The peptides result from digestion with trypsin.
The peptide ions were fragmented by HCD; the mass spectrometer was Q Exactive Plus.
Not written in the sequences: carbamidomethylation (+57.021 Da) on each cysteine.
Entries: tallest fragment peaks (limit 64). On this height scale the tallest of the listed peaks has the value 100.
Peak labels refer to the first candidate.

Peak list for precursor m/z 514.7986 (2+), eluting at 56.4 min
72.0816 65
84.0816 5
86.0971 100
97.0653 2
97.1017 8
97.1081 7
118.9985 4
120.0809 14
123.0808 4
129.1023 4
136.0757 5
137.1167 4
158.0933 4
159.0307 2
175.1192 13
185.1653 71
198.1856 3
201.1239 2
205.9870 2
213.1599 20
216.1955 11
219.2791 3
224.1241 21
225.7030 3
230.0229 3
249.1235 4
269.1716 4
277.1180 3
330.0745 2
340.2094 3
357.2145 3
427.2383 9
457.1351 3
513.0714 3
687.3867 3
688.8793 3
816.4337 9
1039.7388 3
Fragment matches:
269.1716	y2 +NK[Label:13C(6)15N(2)]
340.2094	y3 +A
427.2383	y4 +S
687.3867	y6 +FL
816.4337	y7 +E
213.1599	b2 +VI
137.1167	y1-H2O
185.1653	a2
201.1239	int LS
249.1235	int EF-CO
277.1180	int EF
72.0816	Imm-V
86.0971	Imm-L/I
120.0809	Imm-F
Matches:
* VIEFLSANK[Label:13C(6)15N(2)] (prob. 65%)
* none of these (prob. 35%)
Measured neutral mass: 1027.583 Da